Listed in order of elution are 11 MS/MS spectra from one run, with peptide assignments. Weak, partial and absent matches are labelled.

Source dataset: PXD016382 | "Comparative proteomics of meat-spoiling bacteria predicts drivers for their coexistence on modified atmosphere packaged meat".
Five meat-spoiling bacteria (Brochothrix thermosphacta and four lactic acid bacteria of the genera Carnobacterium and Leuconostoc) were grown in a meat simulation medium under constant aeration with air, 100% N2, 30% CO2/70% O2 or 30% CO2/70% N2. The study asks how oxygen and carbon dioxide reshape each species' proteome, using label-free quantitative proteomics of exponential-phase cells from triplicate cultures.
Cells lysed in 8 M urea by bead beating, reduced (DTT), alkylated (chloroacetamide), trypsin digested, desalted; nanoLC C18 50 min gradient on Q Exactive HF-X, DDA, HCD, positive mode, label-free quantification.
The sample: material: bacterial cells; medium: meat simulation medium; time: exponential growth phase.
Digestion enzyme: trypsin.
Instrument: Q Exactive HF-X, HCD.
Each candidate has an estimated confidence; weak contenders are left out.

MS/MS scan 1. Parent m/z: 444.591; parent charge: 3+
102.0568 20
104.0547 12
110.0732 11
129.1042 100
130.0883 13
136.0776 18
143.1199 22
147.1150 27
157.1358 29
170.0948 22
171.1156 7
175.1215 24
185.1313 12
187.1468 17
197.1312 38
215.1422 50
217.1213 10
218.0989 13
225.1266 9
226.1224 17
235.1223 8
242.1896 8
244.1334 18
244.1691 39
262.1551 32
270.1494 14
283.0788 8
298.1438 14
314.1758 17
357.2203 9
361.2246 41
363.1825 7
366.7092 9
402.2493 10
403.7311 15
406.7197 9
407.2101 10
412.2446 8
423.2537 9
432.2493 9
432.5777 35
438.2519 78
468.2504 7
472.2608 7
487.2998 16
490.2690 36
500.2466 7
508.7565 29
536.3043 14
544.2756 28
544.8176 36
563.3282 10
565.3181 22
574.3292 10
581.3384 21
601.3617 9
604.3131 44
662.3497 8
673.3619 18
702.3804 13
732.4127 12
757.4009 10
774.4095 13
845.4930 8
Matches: {"ELDKLKNEVSR isolated at M+1": "99%"}
Theoretical neutral mass: 1329.7252 Da
Bonds covered: 10 of 10
Protein: Valine--tRNA ligase (valS, A0A291C1F8)
Order not shown by the fragments: none
What each peak is:
102.0568 → a1
175.1215 → y1
215.1422 → a2
225.1266 → b2-H2O
235.1223 → b4-NH3(2+)
262.1551 → y2
357.2203 → int LDK
361.2246 → y3
366.7092 → y6(2+)
412.2446 → b7-H2O(2+)
423.2537 → y7(2+)
438.2519 → precursor-H2O(3+)
468.2504 → b4-H2O
472.2608 → y4-H2O
487.2998 → y8(2+)
490.2690 → y4
536.3043 → y9-NH3(2+)
544.8176 → y9(2+)
581.3384 → b5-H2O
601.3617 → y10(2+)
604.3131 → y5
732.4127 → y6
845.4930 → y7

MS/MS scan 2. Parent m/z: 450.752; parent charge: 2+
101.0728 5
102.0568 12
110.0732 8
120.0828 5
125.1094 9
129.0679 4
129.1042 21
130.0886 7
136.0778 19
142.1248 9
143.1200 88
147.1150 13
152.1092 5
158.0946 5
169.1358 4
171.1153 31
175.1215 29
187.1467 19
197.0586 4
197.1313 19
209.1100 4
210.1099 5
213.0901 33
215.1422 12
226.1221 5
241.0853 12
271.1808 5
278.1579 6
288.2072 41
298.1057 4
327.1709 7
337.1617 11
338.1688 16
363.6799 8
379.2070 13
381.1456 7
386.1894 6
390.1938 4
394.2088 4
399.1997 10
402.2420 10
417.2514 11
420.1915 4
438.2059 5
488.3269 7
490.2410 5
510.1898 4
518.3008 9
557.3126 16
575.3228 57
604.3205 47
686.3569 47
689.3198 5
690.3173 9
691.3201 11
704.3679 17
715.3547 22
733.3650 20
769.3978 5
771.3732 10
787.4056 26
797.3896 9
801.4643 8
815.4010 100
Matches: {"LTE(-h2o)GTELR": "60%", "LT(-h2o)EGTELR": "30%"}
Same sequence; the site is what is uncertain.
Protein: Triosephosphate isomerase (tpiA, A0A1D2K0X9)
What each peak is (first sequence):
102.0568 → imm. E
158.0946 → y1-NH3
175.1215 → y1
187.1467 → a2
197.1313 → b2-H2O
215.1422 → b2
271.1808 → y2-NH3
288.2072 → y2
394.2088 → y7(2+)
417.2514 → y3
518.3008 → y4
557.3126 → y5-H2O
575.3228 → y5
686.3569 → y6
769.3978 → y7-H2O
787.4056 → y7

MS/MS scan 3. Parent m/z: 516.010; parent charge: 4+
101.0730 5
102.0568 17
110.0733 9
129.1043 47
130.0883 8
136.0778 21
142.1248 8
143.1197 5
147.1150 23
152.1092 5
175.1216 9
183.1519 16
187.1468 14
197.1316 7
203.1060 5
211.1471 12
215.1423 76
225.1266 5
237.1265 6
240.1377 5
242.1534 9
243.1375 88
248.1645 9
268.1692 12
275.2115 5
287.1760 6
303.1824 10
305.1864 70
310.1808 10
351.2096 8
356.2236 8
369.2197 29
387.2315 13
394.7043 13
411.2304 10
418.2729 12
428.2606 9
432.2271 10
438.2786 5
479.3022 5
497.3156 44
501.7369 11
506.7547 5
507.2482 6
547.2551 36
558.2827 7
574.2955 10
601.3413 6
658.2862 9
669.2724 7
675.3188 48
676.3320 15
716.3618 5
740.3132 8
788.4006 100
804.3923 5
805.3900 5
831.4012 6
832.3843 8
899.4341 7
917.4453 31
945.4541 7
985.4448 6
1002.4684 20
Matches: {"LTEKEQSEIGNDDYYKK isolated at M+1": "99%"}
Theoretical neutral mass: 2058.9746 Da
Bonds covered: 10 of 16
Order not shown by the fragments: L1-T2, E3-E8
What each peak is:
101.0730 → imm. Q
102.0568 → imm. E
129.1043 → y1-H2O
130.0883 → y1-NH3
136.0778 → imm. Y
147.1150 → y1
187.1468 → a2
197.1316 → b2-H2O
215.1423 → b2
275.2115 → y2
438.2786 → y3
501.7369 → y8(2+)
558.2827 → b10(2+)
601.3413 → y4
716.3618 → y5
831.4012 → y6
945.4541 → b8
985.4448 → y8-NH3
1002.4684 → y8

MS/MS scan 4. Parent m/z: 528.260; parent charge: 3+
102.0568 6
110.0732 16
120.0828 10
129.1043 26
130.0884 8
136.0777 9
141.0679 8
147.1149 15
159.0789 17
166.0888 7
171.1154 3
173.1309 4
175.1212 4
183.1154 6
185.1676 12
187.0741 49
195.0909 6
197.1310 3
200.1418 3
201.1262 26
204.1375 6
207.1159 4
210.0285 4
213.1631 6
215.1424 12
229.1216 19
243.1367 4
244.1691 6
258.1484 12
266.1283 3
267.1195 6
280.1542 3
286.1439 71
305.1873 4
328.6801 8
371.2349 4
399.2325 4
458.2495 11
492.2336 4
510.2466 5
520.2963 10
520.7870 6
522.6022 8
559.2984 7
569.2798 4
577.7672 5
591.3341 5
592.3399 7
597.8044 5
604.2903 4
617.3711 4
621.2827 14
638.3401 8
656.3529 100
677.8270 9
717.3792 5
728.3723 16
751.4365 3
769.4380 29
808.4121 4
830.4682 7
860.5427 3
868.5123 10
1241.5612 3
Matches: {"VEISSDSHP(ox)FYTGK": "70%"}
What each peak is:
102.0568 → imm. E
110.0732 → imm. H
120.0828 → imm. F
129.1043 → y1-H2O
130.0884 → y1-NH3
136.0777 → imm. Y
147.1149 → y1
201.1262 → a2
204.1375 → y2
229.1216 → b2
305.1873 → y3
577.7672 → y10(2+)
621.2827 → y11(2+)
677.8270 → y12(2+)
728.3723 → y6
1241.5612 → y11

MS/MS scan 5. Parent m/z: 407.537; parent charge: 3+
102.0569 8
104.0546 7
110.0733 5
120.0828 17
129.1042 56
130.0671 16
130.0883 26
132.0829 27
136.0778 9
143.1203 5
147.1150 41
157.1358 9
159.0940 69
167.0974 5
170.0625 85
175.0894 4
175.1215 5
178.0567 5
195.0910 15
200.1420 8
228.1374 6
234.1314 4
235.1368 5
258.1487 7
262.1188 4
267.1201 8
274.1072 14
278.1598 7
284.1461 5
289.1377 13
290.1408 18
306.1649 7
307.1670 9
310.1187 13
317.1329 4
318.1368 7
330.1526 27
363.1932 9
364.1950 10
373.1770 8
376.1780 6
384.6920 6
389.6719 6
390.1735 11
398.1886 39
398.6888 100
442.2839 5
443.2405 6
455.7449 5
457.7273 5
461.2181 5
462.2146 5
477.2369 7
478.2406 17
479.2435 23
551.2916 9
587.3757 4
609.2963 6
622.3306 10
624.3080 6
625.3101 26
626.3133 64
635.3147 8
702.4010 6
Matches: {"GHDFKDEIMK isolated at M+1": "65%"}
What each peak is:
102.0569 → imm. E
104.0546 → imm. M
110.0733 → imm. H
120.0828 → imm. F
129.1042 → y1-H2O
130.0883 → y1-NH3
147.1150 → y1
167.0974 → a2
195.0910 → b2
278.1598 → y2
310.1187 → b3
455.7449 → y7(2+)
635.3147 → y5

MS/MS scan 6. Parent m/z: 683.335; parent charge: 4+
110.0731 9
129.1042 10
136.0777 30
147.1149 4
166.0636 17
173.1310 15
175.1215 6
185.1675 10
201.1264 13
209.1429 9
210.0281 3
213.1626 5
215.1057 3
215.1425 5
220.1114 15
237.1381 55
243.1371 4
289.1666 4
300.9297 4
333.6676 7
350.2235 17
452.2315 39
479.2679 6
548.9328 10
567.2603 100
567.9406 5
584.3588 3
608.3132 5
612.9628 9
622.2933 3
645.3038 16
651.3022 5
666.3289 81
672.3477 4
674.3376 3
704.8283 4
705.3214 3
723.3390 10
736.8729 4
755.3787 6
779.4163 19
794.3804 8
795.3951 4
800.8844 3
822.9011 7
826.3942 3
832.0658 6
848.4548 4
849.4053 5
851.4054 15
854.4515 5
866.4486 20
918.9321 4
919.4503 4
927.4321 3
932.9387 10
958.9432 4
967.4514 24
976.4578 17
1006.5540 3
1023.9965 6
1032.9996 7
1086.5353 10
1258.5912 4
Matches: {"VHLEEDAGKLNHEGN(deam)GYSLVDYNR": "95%"}
Theoretical neutral mass: 2729.2681 Da
Bonds covered: 18 of 23
Protein: Aspartyl/glutamyl-tRNA(Asn/Gln) amidotransferase subunit B (gatB, A0A1D2LXJ6)
Order not shown by the fragments: V1-H2, K9-H12, G14-N15
What each peak is:
110.0731 → imm. H
136.0777 → imm. Y
173.1310 → int SL-CO
175.1215 → y1
185.1675 → int LV-CO
201.1264 → int SL
209.1429 → a2
213.1626 → int LV
215.1057 → int VD
215.1425 → int LE-CO
237.1381 → b2
243.1371 → int LE
289.1666 → y2
333.6676 → y5(2+)
350.2235 → b3
452.2315 → y3
479.2679 → b4
548.9328 → b15(3+)
567.2603 → y4
567.9406 → b16(3+)
608.3132 → b5
622.2933 → b17(3+)
651.3022 → b18(3+)
666.3289 → y5
672.3477 → b12(2+)
723.3390 → b6
736.8729 → b13(2+)
779.4163 → y6
794.3804 → b7
822.9011 → b15(2+)
832.0658 → y22(3+)
851.4054 → b8
866.4486 → y7
932.9387 → b17(2+)
967.4514 → b18-H2O(2+)
976.4578 → b18(2+)
1023.9965 → b19-H2O(2+)
1032.9996 → b19(2+)
1086.5353 → y9
1258.5912 → y11

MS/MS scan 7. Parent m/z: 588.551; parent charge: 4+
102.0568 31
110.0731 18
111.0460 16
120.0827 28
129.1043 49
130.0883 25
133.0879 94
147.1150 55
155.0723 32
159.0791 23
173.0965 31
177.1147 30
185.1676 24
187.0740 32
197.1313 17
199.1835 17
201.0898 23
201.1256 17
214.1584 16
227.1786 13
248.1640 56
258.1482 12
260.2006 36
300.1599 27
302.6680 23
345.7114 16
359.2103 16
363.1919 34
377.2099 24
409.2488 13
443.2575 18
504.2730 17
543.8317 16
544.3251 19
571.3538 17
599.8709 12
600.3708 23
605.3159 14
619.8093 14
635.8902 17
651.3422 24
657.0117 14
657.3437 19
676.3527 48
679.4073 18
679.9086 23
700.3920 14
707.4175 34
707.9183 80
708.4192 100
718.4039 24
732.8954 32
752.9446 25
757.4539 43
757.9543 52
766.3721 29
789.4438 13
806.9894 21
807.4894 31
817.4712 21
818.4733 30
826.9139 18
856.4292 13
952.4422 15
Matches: {"AEAARDELKTALEGEDFEDIK isolated at M+1": "90%"}
Theoretical neutral mass: 2349.1336 Da
Bonds covered: 8 of 20
Protein: Chaperone protein DnaK (dnaK, A0A1D2KP24)
Order not shown by the fragments: A1-E2, A3-L8, K9-E13, G14-E15, E18-D19
What each peak is:
102.0568 → imm. E
120.0827 → imm. F
129.1043 → y1-H2O
130.0883 → y1-NH3
147.1150 → y1
173.0965 → a2
201.0898 → b2
260.2006 → y2
504.2730 → y4
651.3422 → y5
766.3721 → y6
856.4292 → b8
952.4422 → y8

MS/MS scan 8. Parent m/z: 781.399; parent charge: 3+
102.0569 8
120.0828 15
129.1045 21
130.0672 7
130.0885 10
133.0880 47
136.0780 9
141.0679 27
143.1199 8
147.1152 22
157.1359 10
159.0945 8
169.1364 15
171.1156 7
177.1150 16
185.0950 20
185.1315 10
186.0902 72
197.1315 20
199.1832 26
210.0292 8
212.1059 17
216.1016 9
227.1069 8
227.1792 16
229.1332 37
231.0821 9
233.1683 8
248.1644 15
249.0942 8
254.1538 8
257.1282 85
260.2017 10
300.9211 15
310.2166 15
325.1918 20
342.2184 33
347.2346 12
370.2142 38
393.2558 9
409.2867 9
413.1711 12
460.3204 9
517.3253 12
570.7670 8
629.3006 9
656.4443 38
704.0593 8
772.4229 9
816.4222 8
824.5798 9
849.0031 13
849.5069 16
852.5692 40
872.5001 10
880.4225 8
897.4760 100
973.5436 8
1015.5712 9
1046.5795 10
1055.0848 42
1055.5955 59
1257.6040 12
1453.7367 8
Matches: not identified

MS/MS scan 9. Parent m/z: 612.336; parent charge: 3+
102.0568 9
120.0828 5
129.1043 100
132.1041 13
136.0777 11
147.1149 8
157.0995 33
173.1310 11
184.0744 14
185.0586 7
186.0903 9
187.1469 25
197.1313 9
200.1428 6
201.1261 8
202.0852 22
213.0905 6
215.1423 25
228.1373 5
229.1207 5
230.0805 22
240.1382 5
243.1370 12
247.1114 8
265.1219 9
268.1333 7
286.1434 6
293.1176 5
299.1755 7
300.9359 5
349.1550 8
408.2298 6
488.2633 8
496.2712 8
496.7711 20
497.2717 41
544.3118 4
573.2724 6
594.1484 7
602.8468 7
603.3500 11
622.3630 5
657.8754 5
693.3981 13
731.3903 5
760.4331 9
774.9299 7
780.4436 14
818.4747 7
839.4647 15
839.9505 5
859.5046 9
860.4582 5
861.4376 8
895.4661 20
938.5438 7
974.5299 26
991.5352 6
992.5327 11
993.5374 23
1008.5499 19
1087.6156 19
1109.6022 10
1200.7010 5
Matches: {"GVEYANLLDVEENKIK isolated at M+1": "99%"}
Theoretical neutral mass: 1832.9520 Da
Bonds covered: 10 of 15
Protein: ABC transporter permease (BTBSAS_50134, A0A1D2LMK8)
Order not shown by the fragments: G1-V2, E11-I15
What each peak is:
102.0568 → imm. E
129.1043 → a2
136.0777 → imm. Y
147.1149 → y1
157.0995 → b2
268.1333 → b3-H2O
286.1434 → b3
299.1755 → int ANL
349.1550 → int YAN
544.3118 → y9(2+)
657.8754 → y11(2+)
693.3981 → y12(2+)
760.4331 → y6
774.9299 → y13(2+)
859.5046 → y7
860.4582 → b8
974.5299 → y8
1087.6156 → y9
1200.7010 → y10

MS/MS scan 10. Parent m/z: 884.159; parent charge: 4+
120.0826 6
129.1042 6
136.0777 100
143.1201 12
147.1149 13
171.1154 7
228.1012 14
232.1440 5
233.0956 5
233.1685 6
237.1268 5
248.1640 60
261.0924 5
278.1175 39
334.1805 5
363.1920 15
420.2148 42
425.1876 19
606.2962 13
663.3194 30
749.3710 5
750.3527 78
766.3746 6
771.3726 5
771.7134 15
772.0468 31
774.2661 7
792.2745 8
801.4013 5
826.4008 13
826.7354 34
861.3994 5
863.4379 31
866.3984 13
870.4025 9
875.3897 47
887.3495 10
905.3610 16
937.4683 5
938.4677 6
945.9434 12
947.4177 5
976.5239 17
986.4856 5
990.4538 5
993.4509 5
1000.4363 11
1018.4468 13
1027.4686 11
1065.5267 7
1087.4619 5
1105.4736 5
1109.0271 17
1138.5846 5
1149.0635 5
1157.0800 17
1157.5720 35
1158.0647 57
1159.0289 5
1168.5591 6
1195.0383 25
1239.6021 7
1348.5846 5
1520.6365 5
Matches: {"YNFITYNNLGDYYC(cam)ETC(cam)DYKRPELTYR isolated at M+2": "45%", "YNFITYN(deam)NLGDYYC(cam)ETC(cam)DYKRPELTYR isolated at M+1": "5%", "YNFITYNN(deam)LGDYYC(cam)ETC(cam)DYKRPELTYR isolated at M+1": "5%"}
Either deamidation, or the instrument picked a heavier isotope.
What each peak is (first sequence):
120.0826 → imm. F
136.0777 → imm. Y
261.0924 → b2-NH3
278.1175 → b2
425.1876 → b3
801.4013 → y12(2+)
945.9434 → y14(2+)
1027.4686 → y15(2+)
1195.0383 → y18(2+)

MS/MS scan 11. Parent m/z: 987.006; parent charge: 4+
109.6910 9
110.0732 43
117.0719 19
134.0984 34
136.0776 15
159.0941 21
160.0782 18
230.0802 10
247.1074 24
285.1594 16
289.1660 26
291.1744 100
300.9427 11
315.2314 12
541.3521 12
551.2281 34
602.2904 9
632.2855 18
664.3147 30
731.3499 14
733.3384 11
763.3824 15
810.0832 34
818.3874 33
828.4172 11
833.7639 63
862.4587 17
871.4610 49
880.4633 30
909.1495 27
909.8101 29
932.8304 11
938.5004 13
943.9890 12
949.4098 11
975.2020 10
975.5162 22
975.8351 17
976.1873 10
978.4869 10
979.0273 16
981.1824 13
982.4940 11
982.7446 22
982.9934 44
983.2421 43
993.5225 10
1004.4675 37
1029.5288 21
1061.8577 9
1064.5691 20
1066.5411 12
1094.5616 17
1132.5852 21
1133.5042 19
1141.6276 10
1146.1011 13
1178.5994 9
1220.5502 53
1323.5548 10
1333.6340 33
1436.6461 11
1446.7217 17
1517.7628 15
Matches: {"AN(-nh3)GSTHIVVGRPITQADDAVAAYHAILSEWSVNNDNR": "35%"}
What each peak is:
110.0732 → imm. H
136.0776 → imm. Y
159.0941 → imm. W
230.0802 → int ND
289.1660 → y2
551.2281 → b6
632.2855 → y5
664.3147 → b7
731.3499 → y6
763.3824 → b8
810.0832 → b24(3+)
818.3874 → y7
833.7639 → b25(3+)
862.4587 → b9
871.4610 → b26(3+)
909.1495 → b27(3+)
943.9890 → b19(2+)
981.1824 → b29(3+)
982.4940 → precursor-H2O(4+)
982.7446 → precursor-NH3(4+)
982.9934 → precursor-NH3(4+)+i
983.2421 → precursor-NH3(4+)+2i
993.5225 → b20(2+)
1004.4675 → y8
1064.5691 → b22(2+)
1094.5616 → y30(3+)
1133.5042 → y9
1146.1011 → b23(2+)
1220.5502 → y10
1333.6340 → y11
1446.7217 → y12
1517.7628 → y13